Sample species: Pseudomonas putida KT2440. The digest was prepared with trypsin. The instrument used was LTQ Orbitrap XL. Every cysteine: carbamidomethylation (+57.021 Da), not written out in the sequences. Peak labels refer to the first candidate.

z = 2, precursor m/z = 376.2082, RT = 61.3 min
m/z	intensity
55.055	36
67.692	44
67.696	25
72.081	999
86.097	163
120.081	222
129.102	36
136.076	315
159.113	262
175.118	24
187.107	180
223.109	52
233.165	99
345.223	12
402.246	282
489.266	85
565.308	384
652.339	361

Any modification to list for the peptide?
No reportable modification.

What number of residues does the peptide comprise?
Residue count: 7.

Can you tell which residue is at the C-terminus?
It is arginine (R).

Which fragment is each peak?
{"72.081": "V immonium", "565.308": "y5", "652.339": "y6", "136.076": "Y immonium", "402.246": "y4", "159.113": "a2", "187.107": "b2", "86.097": "L/I immonium", "175.118": "y1", "345.223": "y3"}

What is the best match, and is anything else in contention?
VSYGIGR
ID confidence: 99%